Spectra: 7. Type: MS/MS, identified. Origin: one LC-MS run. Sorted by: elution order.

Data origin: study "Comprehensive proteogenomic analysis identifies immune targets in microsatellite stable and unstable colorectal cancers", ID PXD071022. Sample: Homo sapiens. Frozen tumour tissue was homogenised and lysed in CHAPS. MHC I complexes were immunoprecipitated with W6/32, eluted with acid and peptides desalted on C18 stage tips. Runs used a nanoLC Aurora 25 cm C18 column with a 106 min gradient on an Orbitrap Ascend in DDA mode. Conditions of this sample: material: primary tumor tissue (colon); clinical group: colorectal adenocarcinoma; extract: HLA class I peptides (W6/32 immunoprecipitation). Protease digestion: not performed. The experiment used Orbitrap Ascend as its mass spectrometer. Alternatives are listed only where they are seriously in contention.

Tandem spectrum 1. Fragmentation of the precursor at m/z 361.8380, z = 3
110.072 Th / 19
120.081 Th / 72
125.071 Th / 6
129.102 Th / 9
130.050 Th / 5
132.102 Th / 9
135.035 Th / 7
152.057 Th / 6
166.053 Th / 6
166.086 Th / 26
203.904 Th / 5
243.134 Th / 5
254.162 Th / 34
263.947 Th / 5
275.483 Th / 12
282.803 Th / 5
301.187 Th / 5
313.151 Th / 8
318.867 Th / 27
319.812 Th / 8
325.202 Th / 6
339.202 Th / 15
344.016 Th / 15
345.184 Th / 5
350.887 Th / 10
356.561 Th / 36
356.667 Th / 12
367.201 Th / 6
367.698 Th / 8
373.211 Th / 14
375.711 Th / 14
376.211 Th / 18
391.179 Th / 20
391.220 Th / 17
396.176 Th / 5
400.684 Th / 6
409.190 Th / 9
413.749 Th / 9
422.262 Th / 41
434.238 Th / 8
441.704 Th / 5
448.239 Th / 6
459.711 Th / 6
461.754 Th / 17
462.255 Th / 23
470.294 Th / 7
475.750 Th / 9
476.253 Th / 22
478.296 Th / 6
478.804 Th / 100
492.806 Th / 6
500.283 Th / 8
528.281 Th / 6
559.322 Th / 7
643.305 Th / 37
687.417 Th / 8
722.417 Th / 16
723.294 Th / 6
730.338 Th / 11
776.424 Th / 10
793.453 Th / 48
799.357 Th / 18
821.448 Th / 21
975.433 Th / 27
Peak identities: y1 +F at 166.086 | b2 +RP at 254.162 | b3 +H at 391.220 | b4 +H at 528.281 | b5 +D at 643.305 | b6 +S at 730.338 | b7++ +S at 409.190 | b8++ +T at 459.711 | b3-H2O at 373.211 | b5-H2O++ at 313.151 | b6-H2O++ at 356.667 | b7-H2O at 799.357 | a4 at 500.283 | imm. H at 110.072 | imm. F at 120.081
Proposed sequence: RPHHDSSTF [high, 99%]

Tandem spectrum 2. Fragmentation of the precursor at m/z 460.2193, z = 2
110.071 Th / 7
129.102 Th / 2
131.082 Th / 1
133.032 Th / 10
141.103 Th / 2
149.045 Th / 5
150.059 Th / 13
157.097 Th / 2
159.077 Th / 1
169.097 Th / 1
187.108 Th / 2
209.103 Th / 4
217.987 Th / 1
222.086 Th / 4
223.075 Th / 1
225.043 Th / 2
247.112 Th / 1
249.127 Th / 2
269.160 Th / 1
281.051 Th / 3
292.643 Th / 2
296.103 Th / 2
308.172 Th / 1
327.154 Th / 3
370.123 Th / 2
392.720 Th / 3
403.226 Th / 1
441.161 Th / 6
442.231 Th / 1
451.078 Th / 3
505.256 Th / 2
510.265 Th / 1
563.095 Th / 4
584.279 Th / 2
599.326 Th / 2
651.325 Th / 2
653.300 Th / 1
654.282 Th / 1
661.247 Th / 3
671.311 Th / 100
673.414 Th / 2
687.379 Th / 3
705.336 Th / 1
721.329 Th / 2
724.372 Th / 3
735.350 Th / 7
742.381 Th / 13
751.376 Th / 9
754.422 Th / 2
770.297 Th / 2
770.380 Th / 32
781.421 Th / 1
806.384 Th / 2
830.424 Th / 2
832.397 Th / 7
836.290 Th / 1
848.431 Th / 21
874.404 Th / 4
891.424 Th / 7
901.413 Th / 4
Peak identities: y1 +M at 150.059 | y2 +V at 249.127 | y6 at 735.350 | y7 +P at 832.397 | b6 at 671.311 | b7 +V at 770.380 | b6-H2O at 653.300 | b6-NH3 at 654.282 | b6-H2O++ at 327.154 | a2 at 157.097 | a7 at 742.381 | int(PRQSD) at 584.279
Proposed sequence: SPRQSDVM [high, 98%]

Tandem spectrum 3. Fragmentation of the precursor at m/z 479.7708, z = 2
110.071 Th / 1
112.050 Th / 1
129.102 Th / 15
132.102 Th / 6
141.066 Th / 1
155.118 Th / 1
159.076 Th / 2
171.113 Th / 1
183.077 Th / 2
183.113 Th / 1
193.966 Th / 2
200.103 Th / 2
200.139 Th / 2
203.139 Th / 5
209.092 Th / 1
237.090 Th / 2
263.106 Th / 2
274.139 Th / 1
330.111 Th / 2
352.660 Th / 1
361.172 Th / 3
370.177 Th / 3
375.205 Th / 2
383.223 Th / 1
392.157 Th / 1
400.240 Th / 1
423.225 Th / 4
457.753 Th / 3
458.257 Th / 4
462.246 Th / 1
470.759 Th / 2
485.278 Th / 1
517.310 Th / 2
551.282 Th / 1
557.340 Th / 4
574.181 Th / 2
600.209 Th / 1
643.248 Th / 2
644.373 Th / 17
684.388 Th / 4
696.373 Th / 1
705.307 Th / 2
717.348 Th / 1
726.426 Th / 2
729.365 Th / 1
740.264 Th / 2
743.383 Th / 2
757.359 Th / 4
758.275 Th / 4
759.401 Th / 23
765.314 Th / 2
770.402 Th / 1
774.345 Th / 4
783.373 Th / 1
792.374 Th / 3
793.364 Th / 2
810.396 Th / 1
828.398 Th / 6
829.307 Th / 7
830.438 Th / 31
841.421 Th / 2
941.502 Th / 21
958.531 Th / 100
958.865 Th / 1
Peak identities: y1 +L at 132.102 | y2 +A at 203.139 | y5 +PRT at 557.340 | y6 +S at 644.373 | y7 +D at 759.401 | y8 +A at 830.438 | b2 +KA at 200.139 | b2-NH3 at 183.113 | precursor-H2O++ at 470.759 | precursor at 958.531
Proposed sequence: KADSPRTAL [high, 99%]

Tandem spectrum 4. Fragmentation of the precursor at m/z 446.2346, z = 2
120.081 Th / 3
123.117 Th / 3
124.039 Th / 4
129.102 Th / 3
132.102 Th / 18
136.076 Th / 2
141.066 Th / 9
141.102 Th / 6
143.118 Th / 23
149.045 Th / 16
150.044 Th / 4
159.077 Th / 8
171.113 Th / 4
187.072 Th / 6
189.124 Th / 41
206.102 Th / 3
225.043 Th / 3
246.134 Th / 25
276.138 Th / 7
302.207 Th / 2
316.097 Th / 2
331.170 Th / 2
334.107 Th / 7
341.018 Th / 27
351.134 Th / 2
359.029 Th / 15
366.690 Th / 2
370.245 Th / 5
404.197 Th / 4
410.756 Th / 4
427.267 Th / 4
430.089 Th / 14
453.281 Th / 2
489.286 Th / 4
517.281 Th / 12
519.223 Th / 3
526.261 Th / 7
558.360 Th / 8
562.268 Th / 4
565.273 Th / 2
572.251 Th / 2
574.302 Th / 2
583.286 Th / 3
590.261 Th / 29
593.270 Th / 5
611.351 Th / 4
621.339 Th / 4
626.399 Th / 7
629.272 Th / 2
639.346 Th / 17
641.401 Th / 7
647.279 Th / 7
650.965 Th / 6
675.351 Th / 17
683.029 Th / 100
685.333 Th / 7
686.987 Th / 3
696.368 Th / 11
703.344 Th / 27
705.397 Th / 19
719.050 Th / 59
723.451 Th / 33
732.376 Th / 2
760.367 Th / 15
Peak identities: y1 +L at 132.102 | y2 +G at 189.124 | y3 +I at 302.207 | y6 +KGA at 558.360 | y7 +M[+15.9949] at 705.397 | b2 +GE at 187.072 | b3 +M[+15.9949] at 334.107 | b5 +KG at 519.223 | b6 +A at 590.261 | b7 +I at 703.344 | b8 +G at 760.367 | y2-H2O at 171.113 | y7-CH4SO at 641.401 | b3-H2O at 316.097 | b6-CH4SO at 526.261 | b6-H2O at 572.251 | b7-CH4SO at 639.346 | b7-H2O at 685.333 | b8-CH4SO at 696.368 | a2 at 159.077 | a6 at 562.268 | a7 at 675.351 | a8 at 732.376 | int(KGAI) at 370.245 | int(M[+15.9949]KGA) at 404.197
Proposed sequence: GEM[+15.9949]KGAIGL [high, 99%]

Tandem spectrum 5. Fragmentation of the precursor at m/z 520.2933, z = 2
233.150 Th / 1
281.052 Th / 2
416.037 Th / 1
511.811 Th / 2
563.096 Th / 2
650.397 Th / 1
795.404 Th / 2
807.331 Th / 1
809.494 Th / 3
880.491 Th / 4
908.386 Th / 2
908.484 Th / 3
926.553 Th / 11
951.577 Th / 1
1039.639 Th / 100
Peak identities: y7 at 809.494 | b7 at 795.404 | b8 +I at 908.484 | a8 at 880.491
Proposed sequence: TEHEKVAIL [fairly high, 90%]

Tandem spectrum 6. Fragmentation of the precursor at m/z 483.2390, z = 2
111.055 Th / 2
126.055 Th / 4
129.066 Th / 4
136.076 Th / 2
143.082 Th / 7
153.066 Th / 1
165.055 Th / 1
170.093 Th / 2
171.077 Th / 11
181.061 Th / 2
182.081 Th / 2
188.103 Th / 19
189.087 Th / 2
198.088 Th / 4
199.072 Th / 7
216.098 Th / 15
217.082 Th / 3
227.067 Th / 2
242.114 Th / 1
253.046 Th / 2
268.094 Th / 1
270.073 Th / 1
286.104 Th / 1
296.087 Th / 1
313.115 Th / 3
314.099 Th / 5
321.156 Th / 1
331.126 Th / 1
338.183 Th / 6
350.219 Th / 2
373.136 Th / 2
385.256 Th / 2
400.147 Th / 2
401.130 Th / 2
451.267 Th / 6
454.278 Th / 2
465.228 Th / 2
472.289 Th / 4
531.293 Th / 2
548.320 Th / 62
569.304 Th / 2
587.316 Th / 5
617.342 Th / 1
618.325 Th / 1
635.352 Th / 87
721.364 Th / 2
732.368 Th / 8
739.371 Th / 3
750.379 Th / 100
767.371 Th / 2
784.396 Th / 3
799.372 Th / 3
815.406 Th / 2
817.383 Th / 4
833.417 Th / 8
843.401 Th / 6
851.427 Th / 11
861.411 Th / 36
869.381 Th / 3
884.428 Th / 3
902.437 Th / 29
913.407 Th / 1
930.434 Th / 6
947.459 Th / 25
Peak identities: y1 +Y at 182.081 | y2 +R at 338.183 | y3 +L at 451.267 | y4 +P at 548.320 | y5 +S at 635.352 | y6 +D at 750.379 | y7 +T at 851.427 | b2 +NT at 216.098 | b3 +D at 331.126 | b7 at 784.396 | y2-NH3 at 321.156 | y4-NH3 at 531.293 | y5-H2O at 617.342 | y5-NH3 at 618.325 | y6-H2O at 732.368 | y7-H2O at 833.417 | b2-H2O at 198.088 | b2-NH3 at 199.072 | b3-H2O at 313.115 | b3-NH3 at 314.099 | b4-H2O at 400.147 | b4-NH3 at 401.130 | b7-NH3 at 767.371 | a2 at 188.103 | int(TD-CO) at 189.087 | int(TD) at 217.082 | int(SPLR) at 454.278 | imm. Y at 136.076
Proposed sequence: NTDSPLRY [high, 99%]

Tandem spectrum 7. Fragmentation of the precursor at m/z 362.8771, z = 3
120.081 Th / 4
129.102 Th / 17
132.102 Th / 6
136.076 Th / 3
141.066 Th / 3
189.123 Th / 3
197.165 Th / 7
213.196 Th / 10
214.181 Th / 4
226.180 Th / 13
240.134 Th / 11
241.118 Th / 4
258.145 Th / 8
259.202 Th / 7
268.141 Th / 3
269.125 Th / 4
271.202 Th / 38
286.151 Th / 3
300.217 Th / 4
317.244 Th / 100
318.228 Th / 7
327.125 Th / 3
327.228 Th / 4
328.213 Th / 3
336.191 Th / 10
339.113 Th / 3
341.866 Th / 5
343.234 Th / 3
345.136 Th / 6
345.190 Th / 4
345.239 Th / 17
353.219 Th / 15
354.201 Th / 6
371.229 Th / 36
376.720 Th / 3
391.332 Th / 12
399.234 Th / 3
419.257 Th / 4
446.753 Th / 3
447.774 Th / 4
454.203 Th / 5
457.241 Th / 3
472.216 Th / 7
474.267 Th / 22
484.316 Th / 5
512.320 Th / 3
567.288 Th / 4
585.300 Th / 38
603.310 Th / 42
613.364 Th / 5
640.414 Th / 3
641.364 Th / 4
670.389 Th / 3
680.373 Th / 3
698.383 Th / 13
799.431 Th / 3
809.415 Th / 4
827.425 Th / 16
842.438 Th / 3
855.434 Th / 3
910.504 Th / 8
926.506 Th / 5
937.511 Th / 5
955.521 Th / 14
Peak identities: y1 +L at 132.102 | y2 +G at 189.123 | y4 +RE at 474.267 | y5 +E at 603.310 | b2 +KE at 258.145 | b3 +L at 371.229 | b4 +L at 484.316 | b8 at 955.521 | y4-NH3 at 457.241 | y5-H2O at 585.300 | y6-H2O at 698.383 | b2-H2O at 240.134 | b2-NH3 at 241.118 | b3-H2O at 353.219 | b3-NH3 at 354.201 | b6-NH3++ at 376.720 | b8-H2O at 937.511 | a3 at 343.234 | int(LER) at 399.234 | int(EREG) at 472.216 | int(LLER) at 512.320
Proposed sequence: KELLEREGL [high, 99%]